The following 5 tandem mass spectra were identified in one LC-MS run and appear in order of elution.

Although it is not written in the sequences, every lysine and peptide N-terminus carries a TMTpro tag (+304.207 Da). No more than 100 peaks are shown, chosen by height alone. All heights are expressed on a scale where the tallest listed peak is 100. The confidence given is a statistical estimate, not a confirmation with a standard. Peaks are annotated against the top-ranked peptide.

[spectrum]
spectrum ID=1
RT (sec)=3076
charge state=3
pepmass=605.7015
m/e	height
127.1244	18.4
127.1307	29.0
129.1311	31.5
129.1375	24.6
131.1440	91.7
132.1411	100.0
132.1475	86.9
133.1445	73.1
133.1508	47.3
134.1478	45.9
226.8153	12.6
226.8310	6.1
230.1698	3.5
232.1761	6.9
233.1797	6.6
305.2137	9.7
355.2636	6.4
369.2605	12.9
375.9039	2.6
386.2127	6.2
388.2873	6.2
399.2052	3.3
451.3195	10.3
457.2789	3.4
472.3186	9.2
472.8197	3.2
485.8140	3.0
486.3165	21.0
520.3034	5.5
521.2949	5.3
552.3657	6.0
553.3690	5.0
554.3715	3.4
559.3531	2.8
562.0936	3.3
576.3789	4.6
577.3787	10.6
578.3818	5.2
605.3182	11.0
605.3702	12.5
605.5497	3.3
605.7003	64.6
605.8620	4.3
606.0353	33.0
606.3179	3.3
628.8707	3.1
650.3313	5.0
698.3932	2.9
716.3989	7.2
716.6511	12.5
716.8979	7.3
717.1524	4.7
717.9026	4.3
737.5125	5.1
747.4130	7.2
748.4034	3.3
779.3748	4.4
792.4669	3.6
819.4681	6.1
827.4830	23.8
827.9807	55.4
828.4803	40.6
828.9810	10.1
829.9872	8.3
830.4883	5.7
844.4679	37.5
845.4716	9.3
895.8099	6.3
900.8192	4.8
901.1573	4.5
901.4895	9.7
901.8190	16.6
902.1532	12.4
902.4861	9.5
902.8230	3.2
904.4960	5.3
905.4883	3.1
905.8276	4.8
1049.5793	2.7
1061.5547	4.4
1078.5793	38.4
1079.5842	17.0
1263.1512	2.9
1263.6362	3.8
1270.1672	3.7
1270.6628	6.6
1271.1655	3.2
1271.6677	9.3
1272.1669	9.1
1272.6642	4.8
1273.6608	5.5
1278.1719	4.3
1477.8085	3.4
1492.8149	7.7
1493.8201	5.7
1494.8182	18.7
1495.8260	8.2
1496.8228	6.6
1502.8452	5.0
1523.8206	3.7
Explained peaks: 559.3531 -> y5, 747.4130 -> y7 +GM, 844.4679 -> y8 +P, 1078.5793 -> y10 +PH, 737.5125 -> b1 +K, 369.2605 -> b1²⁺, 486.3165 -> b3²⁺ +PH, 628.8707 -> b6²⁺ +PGM, 1061.5547 -> y10-NH3, 605.7003 -> parent³⁺, 399.2052 -> internal-PGML, 305.2137 -> whole tag, 127.1244 -> reporter, 127.1307 -> reporter, 129.1311 -> reporter, 129.1375 -> reporter, 131.1440 -> reporter, 132.1411 -> reporter, 132.1475 -> reporter, 133.1445 -> reporter, 133.1508 -> reporter, 134.1478 -> reporter, 606.0353 -> parent³⁺ 13C, 845.4716 -> y8 13C, 1079.5842 -> y10 13C
Best hit: KPHPGMLLSAR - fairly confident or KPHPGMLISAR - doubtful
Leucine and isoleucine cannot be told apart here.
Calculated mass: 1814.0846 Da; Backbone bonds with an ion: 4 of 10; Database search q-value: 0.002; Order taken from the database: P2-H3, G5-M6, L7-R11

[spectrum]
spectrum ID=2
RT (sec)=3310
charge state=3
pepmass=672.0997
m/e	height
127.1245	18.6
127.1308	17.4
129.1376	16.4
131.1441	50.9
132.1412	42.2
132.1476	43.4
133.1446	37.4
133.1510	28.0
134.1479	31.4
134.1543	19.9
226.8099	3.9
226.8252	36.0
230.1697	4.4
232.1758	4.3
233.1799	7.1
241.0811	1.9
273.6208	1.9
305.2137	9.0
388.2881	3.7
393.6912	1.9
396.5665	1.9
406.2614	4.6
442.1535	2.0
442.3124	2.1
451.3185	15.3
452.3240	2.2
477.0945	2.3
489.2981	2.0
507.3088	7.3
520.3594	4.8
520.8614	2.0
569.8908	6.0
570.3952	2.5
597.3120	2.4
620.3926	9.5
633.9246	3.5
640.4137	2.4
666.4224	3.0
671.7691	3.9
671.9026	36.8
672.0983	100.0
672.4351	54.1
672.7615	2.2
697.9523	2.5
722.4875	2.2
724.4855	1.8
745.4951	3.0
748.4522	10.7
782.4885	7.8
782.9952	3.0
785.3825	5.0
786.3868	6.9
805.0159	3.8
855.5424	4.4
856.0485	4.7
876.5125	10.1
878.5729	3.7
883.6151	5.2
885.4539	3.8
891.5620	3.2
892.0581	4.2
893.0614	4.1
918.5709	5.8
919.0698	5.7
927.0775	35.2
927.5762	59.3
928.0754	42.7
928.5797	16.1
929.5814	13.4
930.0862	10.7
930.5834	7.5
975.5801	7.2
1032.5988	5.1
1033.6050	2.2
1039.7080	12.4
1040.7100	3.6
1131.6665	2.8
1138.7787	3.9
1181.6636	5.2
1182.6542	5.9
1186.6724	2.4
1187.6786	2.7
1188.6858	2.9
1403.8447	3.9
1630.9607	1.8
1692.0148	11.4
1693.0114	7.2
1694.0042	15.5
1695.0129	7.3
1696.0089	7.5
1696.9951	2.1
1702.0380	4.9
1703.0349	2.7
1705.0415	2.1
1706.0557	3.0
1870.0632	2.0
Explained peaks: 451.3185 -> y1 +K, 883.6151 -> y2 +K, 442.3124 -> y2²⁺, 1039.7080 -> y4 +GV, 520.3594 -> y4²⁺, 1138.7787 -> y5 +V, 569.8908 -> y5²⁺, 633.9246 -> y6²⁺ +Q, 697.9523 -> y7²⁺ +Q, 805.0159 -> y9²⁺ +TL, 406.2614 -> b1 +T, 507.3088 -> b2 +T, 620.3926 -> b3 +L, 748.4522 -> b4 +Q, 876.5125 -> b5 +Q, 975.5801 -> b6 +V, 1032.5988 -> b7 +G, 1131.6665 -> b8 +V, 782.4885 -> b9²⁺ +K, 489.2981 -> b2-H2O, 666.4224 -> parent-NH3³⁺, 672.0983 -> parent³⁺, 305.2137 -> whole tag, 127.1245 -> reporter, 127.1308 -> reporter, 129.1376 -> reporter, 131.1441 -> reporter, 132.1412 -> reporter, 132.1476 -> reporter, 133.1446 -> reporter, 133.1510 -> reporter, 134.1479 -> reporter, 134.1543 -> reporter, 452.3240 -> y1 13C, 520.8614 -> y4²⁺ 13C, 570.3952 -> y5²⁺ 13C, 672.4351 -> parent³⁺ 13C, 782.9952 -> b9²⁺ 13C, 1033.6050 -> b7 13C, 1040.7100 -> y4 13C
Best hit: TTLQQVGVKK - confident
Calculated mass: 2013.2768 Da; Backbone bonds with an ion: 9 of 9; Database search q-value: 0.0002; Order taken from the database: none

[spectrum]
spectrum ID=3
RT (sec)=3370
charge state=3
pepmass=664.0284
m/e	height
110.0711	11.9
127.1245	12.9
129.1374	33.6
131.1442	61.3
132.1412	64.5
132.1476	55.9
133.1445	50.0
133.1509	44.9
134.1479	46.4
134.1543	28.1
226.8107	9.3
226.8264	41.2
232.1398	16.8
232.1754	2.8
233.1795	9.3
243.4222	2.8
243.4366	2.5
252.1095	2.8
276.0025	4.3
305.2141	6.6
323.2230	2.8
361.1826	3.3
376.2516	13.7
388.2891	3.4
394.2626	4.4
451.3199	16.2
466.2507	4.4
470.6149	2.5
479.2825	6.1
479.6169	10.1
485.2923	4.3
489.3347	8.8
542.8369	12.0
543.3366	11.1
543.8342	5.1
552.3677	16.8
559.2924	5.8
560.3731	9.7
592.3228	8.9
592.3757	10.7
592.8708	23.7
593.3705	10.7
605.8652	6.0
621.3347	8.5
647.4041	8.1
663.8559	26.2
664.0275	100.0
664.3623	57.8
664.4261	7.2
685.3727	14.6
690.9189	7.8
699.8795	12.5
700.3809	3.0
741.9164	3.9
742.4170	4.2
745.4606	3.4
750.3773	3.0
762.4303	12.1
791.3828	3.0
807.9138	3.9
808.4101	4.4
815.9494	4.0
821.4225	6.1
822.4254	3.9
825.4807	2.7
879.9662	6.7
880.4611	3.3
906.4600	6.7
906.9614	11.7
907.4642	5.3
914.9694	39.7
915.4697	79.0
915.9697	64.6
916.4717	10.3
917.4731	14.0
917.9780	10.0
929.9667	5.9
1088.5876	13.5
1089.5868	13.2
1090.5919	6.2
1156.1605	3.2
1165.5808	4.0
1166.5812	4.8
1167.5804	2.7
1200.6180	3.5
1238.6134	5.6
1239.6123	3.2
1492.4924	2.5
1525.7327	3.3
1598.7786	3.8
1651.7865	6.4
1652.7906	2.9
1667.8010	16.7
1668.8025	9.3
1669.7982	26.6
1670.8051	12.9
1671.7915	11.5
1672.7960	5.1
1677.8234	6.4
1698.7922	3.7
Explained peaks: 232.1398 -> y2 +GR, 361.1826 -> y3 +E, 621.3347 -> y5 +LF, 750.3773 -> y6 +E, 699.8795 -> y9²⁺ +ESK, 807.9138 -> y11²⁺ +TD, 376.2516 -> b1 +A, 592.3228 -> b3 +TD, 685.3727 -> b7²⁺, 741.9164 -> b8²⁺ +L, 879.9662 -> b10²⁺ +FE, 664.0275 -> parent³⁺, 305.2141 -> whole tag, 127.1245 -> reporter, 129.1374 -> reporter, 131.1442 -> reporter, 132.1412 -> reporter, 132.1476 -> reporter, 133.1445 -> reporter, 133.1509 -> reporter, 134.1479 -> reporter, 134.1543 -> reporter, 664.3623 -> parent³⁺ 13C, 700.3809 -> y9²⁺ 13C, 742.4170 -> b8²⁺ 13C, 808.4101 -> y11²⁺ 13C, 880.4611 -> b10²⁺ 13C
Best hit: ATDESKELFEGR - fairly confident
Calculated mass: 1989.0664 Da; Backbone bonds with an ion: 7 of 11; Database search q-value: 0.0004; Order taken from the database: T2-D3, E4-K6, G11-R12

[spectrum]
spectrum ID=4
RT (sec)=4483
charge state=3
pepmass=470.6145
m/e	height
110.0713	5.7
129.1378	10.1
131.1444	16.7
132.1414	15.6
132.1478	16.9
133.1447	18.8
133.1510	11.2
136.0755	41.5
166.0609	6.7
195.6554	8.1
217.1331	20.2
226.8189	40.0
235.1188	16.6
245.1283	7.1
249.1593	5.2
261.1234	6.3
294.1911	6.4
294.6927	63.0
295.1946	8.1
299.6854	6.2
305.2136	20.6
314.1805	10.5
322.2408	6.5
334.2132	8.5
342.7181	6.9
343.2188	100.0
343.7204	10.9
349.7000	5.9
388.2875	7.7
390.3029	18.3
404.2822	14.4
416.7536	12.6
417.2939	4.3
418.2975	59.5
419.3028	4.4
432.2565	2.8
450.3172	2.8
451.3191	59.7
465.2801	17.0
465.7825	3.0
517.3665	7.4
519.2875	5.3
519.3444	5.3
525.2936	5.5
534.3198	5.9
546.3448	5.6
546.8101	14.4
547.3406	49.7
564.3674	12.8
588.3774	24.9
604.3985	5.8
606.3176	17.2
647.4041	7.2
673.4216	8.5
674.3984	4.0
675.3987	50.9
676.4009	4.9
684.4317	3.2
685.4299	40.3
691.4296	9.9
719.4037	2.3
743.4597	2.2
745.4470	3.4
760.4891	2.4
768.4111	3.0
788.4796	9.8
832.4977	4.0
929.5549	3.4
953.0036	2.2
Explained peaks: 432.2565 -> y4, 519.2875 -> y5 +S, 606.3176 -> y6 +S, 719.4037 -> y7 +L, 404.2822 -> b1 +V, 517.3665 -> b2 +L, 604.3985 -> b3 +S, 691.4296 -> b4 +S, 673.4216 -> b4-H2O, 305.2136 -> whole tag, 129.1378 -> reporter, 131.1444 -> reporter, 132.1414 -> reporter, 132.1478 -> reporter, 133.1447 -> reporter, 133.1510 -> reporter
Best hit: VLSSLSSLGSR - fairly confident
Calculated mass: 1408.8210 Da; Backbone bonds with an ion: 7 of 10; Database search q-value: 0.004; Order taken from the database: L8-R11
Another precursor seems to contribute: IEQLYPFPHK/4 at m/z 470.78, with 451.3191 -> y1, 547.3406 -> b2, 588.3774 -> y2, 675.3987 -> b3, 685.4299 -> y3, 788.4796 -> b4, 832.4977 -> y4, 929.5549 -> y5

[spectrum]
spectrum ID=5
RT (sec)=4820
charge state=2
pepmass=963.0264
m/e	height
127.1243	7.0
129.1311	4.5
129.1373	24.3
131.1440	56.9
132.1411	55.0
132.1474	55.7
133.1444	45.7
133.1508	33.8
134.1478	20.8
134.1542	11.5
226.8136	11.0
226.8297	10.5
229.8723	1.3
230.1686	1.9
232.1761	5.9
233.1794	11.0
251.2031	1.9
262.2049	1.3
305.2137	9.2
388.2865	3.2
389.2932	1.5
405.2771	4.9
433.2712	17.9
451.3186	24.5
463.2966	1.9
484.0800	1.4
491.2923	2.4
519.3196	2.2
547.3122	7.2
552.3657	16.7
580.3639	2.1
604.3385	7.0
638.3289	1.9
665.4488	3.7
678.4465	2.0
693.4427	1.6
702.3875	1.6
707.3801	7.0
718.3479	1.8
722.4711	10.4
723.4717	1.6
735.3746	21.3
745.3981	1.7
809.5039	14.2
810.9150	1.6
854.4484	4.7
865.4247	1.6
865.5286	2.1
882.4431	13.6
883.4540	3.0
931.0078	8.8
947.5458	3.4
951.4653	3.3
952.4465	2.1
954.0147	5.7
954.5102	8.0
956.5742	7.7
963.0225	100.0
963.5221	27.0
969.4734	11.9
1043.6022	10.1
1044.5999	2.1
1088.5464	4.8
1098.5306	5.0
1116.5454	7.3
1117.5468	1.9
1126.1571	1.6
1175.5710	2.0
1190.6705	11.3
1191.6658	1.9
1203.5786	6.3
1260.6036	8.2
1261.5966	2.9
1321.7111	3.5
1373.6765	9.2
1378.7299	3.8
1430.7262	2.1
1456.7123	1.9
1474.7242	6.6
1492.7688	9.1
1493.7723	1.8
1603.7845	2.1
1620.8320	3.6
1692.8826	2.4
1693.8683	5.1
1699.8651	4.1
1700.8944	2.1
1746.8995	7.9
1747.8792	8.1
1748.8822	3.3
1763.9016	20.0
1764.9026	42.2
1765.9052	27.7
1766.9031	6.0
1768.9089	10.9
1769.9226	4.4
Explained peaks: 451.3186 -> y1 +K, 552.3657 -> y2 +T, 665.4488 -> y3 +L, 722.4711 -> y4 +G, 809.5039 -> y5 +S, 956.5742 -> y6 +F, 1043.6022 -> y7 +S, 1190.6705 -> y8 +F, 1321.7111 -> y9 +M, 1378.7299 -> y10 +G, 1492.7688 -> y11 +N, 433.2712 -> b1 +Q, 547.3122 -> b2 +N, 604.3385 -> b3 +G, 735.3746 -> b4 +M, 882.4431 -> b5 +F, 969.4734 -> b6 +S, 1116.5454 -> b7 +F, 1203.5786 -> b8 +S, 1260.6036 -> b9 +G, 1373.6765 -> b10 +L, 1474.7242 -> b11 +T, 718.3479 -> b4-NH3, 865.4247 -> b5-NH3, 951.4653 -> b6-H2O, 952.4465 -> b6-NH3, 1098.5306 -> b7-H2O, 1456.7123 -> b11-H2O, 405.2771 -> a1, 519.3196 -> a2, 707.3801 -> a4, 854.4484 -> a5, 1088.5464 -> a7, 954.0147 -> parent-H2O²⁺, 954.5102 -> parent-NH3²⁺, 963.0225 -> parent²⁺, 305.2137 -> whole tag, 127.1243 -> reporter, 129.1311 -> reporter, 129.1373 -> reporter, 131.1440 -> reporter, 132.1411 -> reporter, 132.1474 -> reporter, 133.1444 -> reporter, 133.1508 -> reporter, 134.1478 -> reporter, 134.1542 -> reporter, 723.4717 -> y4 13C, 883.4540 -> b5 13C, 963.5221 -> parent²⁺ 13C, 1044.5999 -> y7 13C, 1117.5468 -> b7 13C, 1191.6658 -> y8 13C, 1261.5966 -> b9 13C, 1493.7723 -> y11 13C
Best hit: QNGMFSFSGLTK - confident
Calculated mass: 1924.0374 Da; Backbone bonds with an ion: 11 of 11; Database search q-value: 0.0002; Order taken from the database: none

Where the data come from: Peptides were produced with trypsin as the protease. Acquisition was done on Orbitrap Fusion Lumos.